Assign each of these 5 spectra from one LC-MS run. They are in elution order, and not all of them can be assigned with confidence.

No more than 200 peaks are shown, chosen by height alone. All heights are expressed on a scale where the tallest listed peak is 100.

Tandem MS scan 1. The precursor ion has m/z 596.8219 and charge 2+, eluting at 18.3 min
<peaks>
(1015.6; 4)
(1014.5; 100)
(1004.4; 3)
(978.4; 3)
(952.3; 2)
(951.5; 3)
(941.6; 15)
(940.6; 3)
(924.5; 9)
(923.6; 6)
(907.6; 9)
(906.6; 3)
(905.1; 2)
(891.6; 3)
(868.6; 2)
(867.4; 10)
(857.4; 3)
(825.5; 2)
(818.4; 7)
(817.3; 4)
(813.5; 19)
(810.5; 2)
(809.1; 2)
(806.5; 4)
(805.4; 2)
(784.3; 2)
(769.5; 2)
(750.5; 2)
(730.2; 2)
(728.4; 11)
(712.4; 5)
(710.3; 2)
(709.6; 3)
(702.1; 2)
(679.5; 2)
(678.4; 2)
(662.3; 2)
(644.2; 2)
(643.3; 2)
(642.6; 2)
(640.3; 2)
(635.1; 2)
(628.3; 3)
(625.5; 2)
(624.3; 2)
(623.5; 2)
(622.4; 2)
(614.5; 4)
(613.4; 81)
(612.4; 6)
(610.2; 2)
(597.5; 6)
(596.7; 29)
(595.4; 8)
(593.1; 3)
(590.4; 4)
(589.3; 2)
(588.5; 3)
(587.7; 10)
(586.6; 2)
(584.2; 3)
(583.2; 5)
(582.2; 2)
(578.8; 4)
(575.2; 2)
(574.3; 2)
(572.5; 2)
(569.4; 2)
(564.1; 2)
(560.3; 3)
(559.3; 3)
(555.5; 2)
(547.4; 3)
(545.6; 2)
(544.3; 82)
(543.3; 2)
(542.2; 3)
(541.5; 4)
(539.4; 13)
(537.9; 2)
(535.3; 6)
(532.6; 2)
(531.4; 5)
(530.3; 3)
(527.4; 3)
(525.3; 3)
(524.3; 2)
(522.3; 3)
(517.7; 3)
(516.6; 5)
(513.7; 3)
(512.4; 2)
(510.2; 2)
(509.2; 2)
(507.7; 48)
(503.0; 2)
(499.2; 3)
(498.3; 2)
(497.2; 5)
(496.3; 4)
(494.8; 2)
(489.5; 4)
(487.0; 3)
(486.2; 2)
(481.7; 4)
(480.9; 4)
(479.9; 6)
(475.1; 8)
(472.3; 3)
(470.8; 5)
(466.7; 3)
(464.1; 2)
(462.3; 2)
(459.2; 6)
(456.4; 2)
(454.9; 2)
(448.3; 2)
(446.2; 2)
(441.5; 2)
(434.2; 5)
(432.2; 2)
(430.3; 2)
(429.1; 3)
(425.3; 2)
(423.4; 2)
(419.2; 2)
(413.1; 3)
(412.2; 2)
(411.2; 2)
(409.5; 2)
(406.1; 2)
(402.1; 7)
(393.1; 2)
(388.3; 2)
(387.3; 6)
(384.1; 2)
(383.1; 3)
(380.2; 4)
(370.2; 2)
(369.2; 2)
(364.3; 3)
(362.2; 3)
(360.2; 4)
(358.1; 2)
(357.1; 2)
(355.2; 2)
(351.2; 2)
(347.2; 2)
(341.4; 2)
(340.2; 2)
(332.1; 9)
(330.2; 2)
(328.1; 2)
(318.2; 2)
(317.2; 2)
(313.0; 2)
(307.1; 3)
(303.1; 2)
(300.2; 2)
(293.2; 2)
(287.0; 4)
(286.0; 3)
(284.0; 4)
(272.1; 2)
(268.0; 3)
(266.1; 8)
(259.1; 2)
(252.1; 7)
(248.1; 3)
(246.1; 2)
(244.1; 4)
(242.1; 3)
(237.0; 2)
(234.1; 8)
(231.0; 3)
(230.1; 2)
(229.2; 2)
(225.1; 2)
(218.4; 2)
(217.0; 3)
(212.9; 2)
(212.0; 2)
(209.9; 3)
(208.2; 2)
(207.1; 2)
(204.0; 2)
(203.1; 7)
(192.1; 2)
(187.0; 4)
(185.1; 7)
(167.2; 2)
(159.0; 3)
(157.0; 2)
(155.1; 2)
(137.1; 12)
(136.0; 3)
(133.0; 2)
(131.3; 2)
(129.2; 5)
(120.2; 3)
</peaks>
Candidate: DK[Label:13C(6)15N(2)]QTESLVEK[Label:13C(6)15N(2)] - 90%
Chemical formula: C37[13C]12H85N9[15N]4O20
Precursor error: -2.1 ppm
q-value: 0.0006
Measured neutral mass: 1191.629 Da
Residues whose order the peaks leave open: E5-S6, V8-E9
Peak annotations: 137.1 y1-H2O; 155.1 y1; 234.1 b2-H2O; 266.1 y2-H2O; 380.2 b3; 496.3 y4; 539.4 y9^2+; 587.7 parent-H2O^2+; 712.4 y6; 810.5 b7; 813.5 y7; 924.5 y8-NH3; 941.6 y8

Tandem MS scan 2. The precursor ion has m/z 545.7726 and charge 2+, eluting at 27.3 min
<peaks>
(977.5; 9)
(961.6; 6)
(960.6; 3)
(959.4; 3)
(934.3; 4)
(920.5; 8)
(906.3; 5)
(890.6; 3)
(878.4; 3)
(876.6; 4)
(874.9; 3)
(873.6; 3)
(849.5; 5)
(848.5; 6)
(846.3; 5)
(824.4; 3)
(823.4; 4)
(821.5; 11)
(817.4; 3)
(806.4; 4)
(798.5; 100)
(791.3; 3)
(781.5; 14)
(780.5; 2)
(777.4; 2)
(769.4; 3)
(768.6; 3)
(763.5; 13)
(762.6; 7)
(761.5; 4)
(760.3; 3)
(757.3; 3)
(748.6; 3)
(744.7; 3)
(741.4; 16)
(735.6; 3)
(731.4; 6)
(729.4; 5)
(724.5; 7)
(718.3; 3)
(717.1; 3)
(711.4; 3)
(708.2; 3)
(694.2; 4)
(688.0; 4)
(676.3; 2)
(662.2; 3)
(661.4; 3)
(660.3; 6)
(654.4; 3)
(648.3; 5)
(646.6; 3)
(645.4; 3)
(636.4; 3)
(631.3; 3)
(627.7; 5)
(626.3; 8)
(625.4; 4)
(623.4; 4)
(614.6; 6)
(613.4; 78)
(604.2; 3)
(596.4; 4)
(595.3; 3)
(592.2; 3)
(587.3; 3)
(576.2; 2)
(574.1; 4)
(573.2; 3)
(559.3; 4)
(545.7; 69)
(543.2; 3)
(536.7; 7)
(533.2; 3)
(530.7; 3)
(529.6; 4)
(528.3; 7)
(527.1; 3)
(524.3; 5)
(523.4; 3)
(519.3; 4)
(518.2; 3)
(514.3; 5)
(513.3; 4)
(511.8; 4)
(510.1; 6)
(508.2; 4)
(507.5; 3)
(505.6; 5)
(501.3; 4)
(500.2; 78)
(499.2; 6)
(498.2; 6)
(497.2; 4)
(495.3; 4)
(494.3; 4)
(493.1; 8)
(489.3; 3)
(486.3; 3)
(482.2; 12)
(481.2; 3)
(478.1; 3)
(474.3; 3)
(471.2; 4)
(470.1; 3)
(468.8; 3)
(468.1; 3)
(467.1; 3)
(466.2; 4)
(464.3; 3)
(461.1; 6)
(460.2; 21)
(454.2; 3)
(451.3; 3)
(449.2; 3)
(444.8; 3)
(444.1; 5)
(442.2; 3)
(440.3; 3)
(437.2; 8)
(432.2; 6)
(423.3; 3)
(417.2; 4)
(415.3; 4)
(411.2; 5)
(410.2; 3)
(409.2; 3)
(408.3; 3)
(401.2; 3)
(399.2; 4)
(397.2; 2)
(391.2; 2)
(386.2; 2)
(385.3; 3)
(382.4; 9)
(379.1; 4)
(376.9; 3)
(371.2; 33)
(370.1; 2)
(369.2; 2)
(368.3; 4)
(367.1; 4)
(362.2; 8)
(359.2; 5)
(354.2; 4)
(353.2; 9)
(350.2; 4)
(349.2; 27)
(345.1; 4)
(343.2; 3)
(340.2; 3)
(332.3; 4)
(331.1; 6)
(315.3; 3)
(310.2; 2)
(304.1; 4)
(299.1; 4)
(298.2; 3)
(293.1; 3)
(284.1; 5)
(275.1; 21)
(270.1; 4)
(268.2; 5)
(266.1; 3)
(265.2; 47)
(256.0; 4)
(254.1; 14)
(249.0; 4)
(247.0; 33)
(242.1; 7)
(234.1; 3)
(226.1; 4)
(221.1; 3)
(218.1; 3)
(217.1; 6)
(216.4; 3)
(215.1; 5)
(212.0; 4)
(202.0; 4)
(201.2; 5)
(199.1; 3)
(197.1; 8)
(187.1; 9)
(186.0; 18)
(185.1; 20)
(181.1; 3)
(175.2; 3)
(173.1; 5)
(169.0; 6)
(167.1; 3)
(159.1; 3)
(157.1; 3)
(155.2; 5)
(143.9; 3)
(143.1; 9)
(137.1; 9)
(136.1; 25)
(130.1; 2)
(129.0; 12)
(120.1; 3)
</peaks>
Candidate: EYGQIESVR[Label:13C(6)15N(4)] - 99%
Chemical formula: C40[13C]6H73N9[15N]4O17
Precursor error: -2.2 ppm
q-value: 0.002
Measured neutral mass: 1089.531 Da
Residues whose order the peaks leave open: E1-Y2
Peak annotations: 136.1 imm(Y); 185.1 y1; 265.2 a2; 275.1 b2-H2O; 284.1 y2; 293.1 b2; 353.2 y3-H2O; 371.2 y3; 460.2 b4-H2O; 482.2 y4-H2O; 500.2 y4; 501.3 y4 M+1; 573.2 b5-H2O; 613.4 y5; 614.6 y5 M+1; 741.4 y6; 781.5 y7-NH3; 798.5 y7

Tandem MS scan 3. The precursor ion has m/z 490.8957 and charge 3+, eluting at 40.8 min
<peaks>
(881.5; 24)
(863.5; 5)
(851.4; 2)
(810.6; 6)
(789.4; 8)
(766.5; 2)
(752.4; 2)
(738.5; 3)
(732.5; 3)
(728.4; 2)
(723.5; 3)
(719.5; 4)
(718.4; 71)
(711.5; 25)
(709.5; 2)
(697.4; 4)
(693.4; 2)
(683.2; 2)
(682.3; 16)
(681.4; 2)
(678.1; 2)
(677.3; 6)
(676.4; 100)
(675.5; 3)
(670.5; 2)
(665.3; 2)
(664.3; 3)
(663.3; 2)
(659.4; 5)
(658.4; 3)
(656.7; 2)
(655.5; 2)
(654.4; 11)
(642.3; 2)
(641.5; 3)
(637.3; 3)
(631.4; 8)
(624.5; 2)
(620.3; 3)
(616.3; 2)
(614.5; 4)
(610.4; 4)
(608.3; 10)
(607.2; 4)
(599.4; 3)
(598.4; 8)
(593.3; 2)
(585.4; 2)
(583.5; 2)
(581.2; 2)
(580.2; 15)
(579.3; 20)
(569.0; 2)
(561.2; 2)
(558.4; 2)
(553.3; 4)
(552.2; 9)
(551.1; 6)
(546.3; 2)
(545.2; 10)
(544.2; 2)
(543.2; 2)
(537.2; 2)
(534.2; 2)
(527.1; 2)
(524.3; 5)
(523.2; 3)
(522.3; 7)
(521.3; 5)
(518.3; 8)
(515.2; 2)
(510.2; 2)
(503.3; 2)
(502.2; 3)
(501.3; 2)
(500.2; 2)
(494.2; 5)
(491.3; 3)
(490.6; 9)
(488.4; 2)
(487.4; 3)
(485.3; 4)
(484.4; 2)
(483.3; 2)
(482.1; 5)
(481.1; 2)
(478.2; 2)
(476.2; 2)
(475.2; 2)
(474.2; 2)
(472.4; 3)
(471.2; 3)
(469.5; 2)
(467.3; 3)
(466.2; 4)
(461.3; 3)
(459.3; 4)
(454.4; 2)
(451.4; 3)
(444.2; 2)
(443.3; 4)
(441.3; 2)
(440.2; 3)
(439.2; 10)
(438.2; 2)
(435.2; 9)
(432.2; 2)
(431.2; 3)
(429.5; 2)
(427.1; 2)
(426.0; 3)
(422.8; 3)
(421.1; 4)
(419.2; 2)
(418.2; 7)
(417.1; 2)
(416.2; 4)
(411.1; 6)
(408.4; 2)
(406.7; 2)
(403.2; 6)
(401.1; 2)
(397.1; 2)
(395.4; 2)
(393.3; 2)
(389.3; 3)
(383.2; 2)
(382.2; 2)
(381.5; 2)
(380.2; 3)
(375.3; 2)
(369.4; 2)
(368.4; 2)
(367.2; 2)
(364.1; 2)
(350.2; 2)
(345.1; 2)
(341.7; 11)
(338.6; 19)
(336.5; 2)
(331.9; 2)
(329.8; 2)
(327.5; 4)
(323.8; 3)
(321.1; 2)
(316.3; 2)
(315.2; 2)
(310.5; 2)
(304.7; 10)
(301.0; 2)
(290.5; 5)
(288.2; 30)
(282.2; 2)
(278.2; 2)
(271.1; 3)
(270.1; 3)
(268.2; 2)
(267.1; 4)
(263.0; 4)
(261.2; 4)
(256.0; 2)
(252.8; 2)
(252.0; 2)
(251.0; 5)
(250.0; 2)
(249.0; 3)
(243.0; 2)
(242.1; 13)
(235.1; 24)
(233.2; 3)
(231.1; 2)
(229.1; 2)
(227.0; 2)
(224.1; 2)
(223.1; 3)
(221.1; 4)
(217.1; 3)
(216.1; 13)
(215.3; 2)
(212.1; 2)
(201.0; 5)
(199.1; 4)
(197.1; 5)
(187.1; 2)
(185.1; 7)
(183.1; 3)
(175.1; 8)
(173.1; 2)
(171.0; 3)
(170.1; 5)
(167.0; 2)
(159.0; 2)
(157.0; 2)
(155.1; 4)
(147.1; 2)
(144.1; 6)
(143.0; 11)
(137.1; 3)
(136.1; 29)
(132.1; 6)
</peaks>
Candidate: [Carbamidomethyl]-WGDEHIPGSPYR - 75%; alternatively none of these - 25%
Measured neutral mass: 1469.665 Da
Peak annotations: 136.1 imm(Y); 175.1 y1; 216.1 a1; 338.6 y6^2+; 341.7 b5^2+; 416.2 b3; 435.2 y3; 522.3 y4; 523.2 y4 M+1; 545.2 b4; 546.3 b4 M+1; 579.3 y5; 676.4 y6; 677.3 y6 M+1; 682.3 b5; 683.2 b5 M+1; 789.4 y7

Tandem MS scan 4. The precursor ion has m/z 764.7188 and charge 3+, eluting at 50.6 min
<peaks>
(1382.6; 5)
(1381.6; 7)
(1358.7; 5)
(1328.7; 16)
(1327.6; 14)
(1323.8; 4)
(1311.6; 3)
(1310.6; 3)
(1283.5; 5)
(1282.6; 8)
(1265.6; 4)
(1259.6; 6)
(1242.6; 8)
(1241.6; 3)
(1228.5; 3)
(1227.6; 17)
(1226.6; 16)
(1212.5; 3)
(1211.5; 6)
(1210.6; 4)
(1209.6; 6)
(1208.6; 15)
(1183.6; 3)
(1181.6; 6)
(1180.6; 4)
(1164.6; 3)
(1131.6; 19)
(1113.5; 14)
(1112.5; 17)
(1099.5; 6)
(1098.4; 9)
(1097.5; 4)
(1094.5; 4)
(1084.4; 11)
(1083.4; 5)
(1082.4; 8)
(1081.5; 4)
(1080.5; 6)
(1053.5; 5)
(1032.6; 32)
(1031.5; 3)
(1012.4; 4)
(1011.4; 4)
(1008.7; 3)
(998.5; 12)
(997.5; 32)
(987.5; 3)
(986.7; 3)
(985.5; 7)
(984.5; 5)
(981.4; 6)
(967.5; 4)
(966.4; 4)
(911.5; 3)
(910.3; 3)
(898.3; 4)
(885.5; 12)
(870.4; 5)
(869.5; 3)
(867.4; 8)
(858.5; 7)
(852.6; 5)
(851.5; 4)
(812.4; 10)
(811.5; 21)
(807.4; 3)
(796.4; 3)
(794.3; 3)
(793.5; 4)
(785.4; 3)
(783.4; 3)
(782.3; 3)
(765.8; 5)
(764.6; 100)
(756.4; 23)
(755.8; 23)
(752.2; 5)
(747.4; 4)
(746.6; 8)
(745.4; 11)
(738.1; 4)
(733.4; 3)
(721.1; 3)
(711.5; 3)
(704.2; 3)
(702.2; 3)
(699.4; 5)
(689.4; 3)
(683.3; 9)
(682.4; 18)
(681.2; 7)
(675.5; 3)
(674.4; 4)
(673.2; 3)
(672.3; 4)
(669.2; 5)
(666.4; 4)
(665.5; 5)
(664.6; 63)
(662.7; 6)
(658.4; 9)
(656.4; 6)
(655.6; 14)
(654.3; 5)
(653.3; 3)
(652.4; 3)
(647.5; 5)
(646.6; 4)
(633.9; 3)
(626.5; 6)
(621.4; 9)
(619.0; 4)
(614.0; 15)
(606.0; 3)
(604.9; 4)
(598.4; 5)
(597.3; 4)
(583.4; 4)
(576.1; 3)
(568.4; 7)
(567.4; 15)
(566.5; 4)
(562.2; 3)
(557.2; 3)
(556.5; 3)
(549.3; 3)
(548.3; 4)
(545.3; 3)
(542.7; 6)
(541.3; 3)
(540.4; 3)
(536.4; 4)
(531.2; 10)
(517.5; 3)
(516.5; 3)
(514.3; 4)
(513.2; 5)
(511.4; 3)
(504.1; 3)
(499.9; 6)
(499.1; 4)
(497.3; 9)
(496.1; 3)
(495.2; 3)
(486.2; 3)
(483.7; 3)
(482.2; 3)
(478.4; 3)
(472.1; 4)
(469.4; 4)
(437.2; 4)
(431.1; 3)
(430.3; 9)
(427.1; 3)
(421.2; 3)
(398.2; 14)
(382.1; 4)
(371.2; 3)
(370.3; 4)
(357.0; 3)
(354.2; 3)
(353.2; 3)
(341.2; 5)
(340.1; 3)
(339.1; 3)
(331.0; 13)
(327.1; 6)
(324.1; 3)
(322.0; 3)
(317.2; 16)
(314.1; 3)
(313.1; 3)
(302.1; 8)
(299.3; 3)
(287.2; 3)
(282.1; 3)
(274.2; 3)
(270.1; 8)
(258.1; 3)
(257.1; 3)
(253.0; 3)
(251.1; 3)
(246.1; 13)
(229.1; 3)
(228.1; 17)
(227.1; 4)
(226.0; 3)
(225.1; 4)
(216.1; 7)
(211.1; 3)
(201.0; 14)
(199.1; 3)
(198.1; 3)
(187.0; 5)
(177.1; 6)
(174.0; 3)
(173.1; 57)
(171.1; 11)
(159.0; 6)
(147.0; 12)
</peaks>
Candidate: EPGGEPTGAKESSTLMESLAAVK as its M+3 isotope - 99%
Chemical formula: C96H161N25O37S
Measured neutral mass: 2291.135 Da (M+3 peak)
Residues whose order the peaks leave open: E5-P6, G8-A9, K10-E11, L15-A20
Peak annotations: 147.0 y1; 227.1 b2; 246.1 y2; 317.2 y3; 341.2 b4; 567.4 b6; 568.4 b6 M+1; 664.6 b14^2+; 796.4 b9; 811.5 y16^2+; 1053.5 b11; 1080.5 y22^2+; 1227.6 b13; 1228.5 b13 M+1; 1328.7 b14

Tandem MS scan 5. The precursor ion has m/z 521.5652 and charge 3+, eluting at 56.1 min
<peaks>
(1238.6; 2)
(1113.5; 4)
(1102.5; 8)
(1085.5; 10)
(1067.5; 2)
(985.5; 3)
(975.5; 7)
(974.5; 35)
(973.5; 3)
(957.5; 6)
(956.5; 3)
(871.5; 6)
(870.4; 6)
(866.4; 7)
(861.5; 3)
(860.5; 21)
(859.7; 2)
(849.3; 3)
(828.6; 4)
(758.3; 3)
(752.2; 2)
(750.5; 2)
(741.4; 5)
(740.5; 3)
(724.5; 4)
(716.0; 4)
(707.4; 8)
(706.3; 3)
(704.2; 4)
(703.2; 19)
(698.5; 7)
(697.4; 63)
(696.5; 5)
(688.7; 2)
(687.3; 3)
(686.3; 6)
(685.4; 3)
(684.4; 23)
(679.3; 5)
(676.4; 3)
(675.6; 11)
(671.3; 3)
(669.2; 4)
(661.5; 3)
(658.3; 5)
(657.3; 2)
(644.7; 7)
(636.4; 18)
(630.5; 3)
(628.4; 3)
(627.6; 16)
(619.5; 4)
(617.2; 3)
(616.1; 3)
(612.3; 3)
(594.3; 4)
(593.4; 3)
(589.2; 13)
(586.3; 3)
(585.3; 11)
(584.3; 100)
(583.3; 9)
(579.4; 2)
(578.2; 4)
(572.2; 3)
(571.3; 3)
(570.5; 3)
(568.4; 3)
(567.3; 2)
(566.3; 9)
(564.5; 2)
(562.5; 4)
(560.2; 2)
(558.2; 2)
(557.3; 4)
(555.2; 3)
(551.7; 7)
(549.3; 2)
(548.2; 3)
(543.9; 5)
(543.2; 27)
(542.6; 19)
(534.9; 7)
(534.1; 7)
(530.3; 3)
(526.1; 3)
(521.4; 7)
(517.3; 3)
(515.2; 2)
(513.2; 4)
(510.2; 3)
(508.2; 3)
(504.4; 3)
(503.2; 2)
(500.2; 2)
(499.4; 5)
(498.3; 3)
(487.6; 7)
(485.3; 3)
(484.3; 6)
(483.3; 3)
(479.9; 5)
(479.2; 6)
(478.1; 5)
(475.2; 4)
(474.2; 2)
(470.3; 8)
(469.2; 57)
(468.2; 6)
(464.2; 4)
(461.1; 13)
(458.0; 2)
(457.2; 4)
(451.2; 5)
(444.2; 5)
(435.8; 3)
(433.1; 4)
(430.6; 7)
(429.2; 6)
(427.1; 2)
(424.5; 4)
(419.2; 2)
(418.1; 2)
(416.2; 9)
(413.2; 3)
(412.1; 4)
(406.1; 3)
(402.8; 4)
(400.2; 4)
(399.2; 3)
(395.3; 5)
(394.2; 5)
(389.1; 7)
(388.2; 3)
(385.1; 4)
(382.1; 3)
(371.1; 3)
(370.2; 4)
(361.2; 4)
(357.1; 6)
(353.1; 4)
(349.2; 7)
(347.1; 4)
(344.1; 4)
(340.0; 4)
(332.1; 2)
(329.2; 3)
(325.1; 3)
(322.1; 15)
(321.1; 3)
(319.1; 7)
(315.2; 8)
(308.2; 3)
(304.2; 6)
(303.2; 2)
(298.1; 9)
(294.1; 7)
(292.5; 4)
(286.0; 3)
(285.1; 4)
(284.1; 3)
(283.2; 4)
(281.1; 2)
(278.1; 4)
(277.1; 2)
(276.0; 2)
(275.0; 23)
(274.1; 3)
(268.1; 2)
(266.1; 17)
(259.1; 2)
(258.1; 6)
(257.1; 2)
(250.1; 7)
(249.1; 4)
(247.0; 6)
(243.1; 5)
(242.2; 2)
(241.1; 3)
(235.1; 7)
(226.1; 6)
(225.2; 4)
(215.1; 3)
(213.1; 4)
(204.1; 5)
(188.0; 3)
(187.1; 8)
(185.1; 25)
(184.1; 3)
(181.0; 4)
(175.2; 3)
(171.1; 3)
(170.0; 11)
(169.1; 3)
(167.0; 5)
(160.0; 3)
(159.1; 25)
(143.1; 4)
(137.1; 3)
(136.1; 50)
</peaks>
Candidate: NC[Carbamidomethyl]WQNYLDFHR[Label:13C(6)15N(4)] - 99%
Chemical formula: C63[13C]6H93N17[15N]4O19S
Precursor error: -1.4 ppm
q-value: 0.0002
Measured neutral mass: 1561.674 Da
Residues whose order the peaks leave open: N1-C2
Peak annotations: 136.1 imm(Y); 159.1 imm(W); 185.1 y1; 275.0 b2; 322.1 y2; 461.1 b3; 469.2 y3; 470.3 y3 M+1; 543.2 y8-NH3^2+ or y8-H2O^2+; 566.3 y4-H2O; 584.3 y4; 585.3 y4 M+1; 589.2 b4; 697.4 y5; 698.5 y5 M+1; 703.2 b5; 704.2 b5 M+1; 860.5 y6; 861.5 y6 M+1; 866.4 b6; 974.5 y7; 975.5 y7 M+1; 1085.5 y8-NH3; 1102.5 y8

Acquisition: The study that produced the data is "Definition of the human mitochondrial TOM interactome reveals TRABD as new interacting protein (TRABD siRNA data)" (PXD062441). Sample origin: Homo sapiens. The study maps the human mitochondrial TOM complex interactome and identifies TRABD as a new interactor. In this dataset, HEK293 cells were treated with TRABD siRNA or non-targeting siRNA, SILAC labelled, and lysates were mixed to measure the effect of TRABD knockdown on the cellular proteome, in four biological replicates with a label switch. Conditions of this sample: strain: HEK293 Flp-In T-REx; material: whole cell lysate; medium: SILAC DMEM high glucose with 10% dialyzed FBS; time: 72 h after siRNA transfection; silac mix: TRABD siRNA versus non-targeting siRNA. The enzyme used for digestion was trypsin. The peptide ions were fragmented by HCD; the mass spectrometer was Orbitrap Ascend. Fragments were measured at unit resolution, so match them within 0.5 m/z.